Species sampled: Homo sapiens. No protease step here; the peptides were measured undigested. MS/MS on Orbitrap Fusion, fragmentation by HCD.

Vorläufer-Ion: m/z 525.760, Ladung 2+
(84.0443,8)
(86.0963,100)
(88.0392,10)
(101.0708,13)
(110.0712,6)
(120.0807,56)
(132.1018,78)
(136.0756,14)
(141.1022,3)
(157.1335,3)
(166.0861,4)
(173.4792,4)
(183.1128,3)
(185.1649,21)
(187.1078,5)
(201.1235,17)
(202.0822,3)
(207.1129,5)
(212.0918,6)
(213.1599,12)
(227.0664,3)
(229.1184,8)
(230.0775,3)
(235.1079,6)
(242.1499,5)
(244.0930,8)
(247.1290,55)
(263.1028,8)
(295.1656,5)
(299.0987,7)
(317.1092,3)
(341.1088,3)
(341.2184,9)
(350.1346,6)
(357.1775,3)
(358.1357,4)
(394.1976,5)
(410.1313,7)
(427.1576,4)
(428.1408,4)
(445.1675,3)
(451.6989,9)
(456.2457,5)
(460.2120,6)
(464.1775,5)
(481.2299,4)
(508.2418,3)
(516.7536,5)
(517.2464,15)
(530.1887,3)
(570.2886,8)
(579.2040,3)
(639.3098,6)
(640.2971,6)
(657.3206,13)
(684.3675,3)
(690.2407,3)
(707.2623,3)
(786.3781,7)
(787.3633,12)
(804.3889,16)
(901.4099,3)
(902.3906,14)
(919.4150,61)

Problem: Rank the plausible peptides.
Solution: VLQDNSFDL - 99%

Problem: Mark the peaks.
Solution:
* 86.0963 = imm(L/I)
* 132.1018 = y1
* 919.4150 = b8
* 120.0807 = imm(F)
* 247.1290 = y2
* 185.1649 = a2
* 804.3889 = b7
* 517.2464 = parent-NH3 2+
* 902.3906 = b8-NH3
* 101.0708 = imm(Q)
* 657.3206 = b6
* 213.1599 = b2
* 787.3633 = b7-NH3
* 88.0392 = imm(D)
* 341.2184 = b3
* 570.2886 = b5
* 263.1028 = internal FD
* 229.1184 = y2-H2O
* 84.0443 = imm(Q-NH3)
* 244.0930 = internal QD
* 299.0987 = internal DNS-H2O
* 786.3781 = b7-H2O
* 235.1079 = internal SF
* 350.1346 = internal SFD
* 639.3098 = b6-H2O
* 640.2971 = b6-NH3
* 456.2457 = b4
* 394.1976 = y3
* 516.7536 = parent-H2O 2+
* 207.1129 = internal SF-CO
* 464.1775 = internal DNSF
* 242.1499 = internal LQ
* 358.1357 = internal QDN
* 481.2299 = y4
* 357.1775 = internal LQD
* 230.0775 = internal DN
* 445.1675 = internal QDNS
* 901.4099 = b8-H2O
* 317.1092 = internal DNS
* 202.0822 = internal NS